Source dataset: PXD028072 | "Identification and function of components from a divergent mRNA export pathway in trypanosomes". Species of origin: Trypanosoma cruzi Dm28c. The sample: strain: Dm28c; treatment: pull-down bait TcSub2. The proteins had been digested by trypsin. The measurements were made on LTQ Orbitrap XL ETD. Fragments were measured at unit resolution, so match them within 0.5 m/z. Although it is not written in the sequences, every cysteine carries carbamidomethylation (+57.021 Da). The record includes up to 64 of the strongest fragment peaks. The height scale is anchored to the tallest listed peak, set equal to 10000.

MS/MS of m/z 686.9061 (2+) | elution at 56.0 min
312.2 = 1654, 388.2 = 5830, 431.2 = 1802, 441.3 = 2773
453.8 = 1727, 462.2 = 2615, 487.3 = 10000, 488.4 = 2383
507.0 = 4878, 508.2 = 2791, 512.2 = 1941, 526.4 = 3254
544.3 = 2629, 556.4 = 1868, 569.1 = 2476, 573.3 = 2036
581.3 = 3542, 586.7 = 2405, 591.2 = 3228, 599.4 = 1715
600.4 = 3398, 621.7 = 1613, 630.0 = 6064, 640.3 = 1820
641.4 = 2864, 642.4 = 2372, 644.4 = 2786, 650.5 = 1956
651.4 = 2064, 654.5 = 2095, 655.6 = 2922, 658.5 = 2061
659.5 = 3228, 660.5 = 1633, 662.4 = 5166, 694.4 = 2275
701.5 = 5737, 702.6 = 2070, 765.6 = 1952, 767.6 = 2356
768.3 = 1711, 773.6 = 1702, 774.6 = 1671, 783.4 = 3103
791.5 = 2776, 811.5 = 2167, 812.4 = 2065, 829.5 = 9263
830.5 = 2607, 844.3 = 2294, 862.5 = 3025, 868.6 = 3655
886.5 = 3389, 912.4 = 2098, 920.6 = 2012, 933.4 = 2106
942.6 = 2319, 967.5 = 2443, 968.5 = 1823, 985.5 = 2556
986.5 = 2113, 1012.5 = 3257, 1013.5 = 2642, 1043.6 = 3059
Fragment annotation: 388.2 (y_3), 487.3 (y_4), 600.4 (y_5), 701.5 (y_6), 829.5 (y_7), 942.6 (y_8), 1043.6 (y_9), 431.2 (b_4), 544.3 (b_5), 886.5 (b_8), 985.5 (b_9), 811.5 (y_7-H2O), 312.2 (b_3-H2O), 526.4 (b_5-H2O), 967.5 (b_9-H2O), 488.4 (y_4 iso1), 702.6 (y_6 iso1), 830.5 (y_7 iso1)
Candidates, best first:
1) SLETLQTLVIQK [99%]
Calculated mass: 1371.7973 Da | Share of listed intensity explained: 36% | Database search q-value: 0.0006 | Source protein: CCT-theta (TCDM_05987, V5BD32) | Position in protein: 133-144 | Protein's organism: Trypanosoma cruzi | Observed mass: 1371.798 Da | Order not fixed by the main ion series: S1-E3, I10-K12